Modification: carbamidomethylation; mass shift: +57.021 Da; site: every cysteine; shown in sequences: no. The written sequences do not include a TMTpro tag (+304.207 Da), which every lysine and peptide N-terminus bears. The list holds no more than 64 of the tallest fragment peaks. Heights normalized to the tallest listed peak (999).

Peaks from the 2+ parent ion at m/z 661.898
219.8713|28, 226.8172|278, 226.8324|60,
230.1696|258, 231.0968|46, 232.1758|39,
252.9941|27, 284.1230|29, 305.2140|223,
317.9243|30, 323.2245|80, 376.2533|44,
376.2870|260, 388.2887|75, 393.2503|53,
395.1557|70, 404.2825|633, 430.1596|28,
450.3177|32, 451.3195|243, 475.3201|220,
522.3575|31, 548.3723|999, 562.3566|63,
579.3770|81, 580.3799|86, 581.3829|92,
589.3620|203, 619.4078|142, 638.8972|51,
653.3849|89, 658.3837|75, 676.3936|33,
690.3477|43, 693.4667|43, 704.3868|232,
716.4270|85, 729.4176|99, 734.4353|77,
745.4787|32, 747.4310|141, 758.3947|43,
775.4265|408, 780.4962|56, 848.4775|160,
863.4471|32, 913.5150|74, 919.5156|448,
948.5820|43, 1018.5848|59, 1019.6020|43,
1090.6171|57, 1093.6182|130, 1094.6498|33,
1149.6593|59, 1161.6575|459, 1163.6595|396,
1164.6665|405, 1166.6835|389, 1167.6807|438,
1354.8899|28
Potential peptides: {"VANDAPK": "secure"}
Modifications: only the fixed ones; Elemental formula: C46[13C]14H101N11[15N]4O17; Bond coverage: 6 of 6; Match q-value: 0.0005; Observed mass: 1321.781 Da
Fragment ions: 284.1230 is int. DAP, 305.2140 is tag ion, 376.2870 is a_1, 404.2825 is b_1, 451.3195 is y_1, 475.3201 is b_2, 548.3723 is y_2, 589.3620 is b_3, 619.4078 is y_3, 653.3849 is precursor-NH3(2+), 676.3936 is a_4, 704.3868 is b_4, 716.4270 is y_4-H2O, 734.4353 is y_4, 747.4310 is a_5, 758.3947 is b_5-NH3, 775.4265 is b_5, 848.4775 is y_5, 919.5156 is y_6

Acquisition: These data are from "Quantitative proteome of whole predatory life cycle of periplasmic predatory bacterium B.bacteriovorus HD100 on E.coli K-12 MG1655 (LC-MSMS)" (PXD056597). Organism(s): Bdellovibrio bacteriovorus HD100. Sample details: strain: HD100 and K-12 MG1655; material: cell pellet; genotype: wild type; medium: Ca/HEPES buffer. The peptides come from proteins digested with trypsin. Acquisition instrument: Orbitrap Fusion Lumos.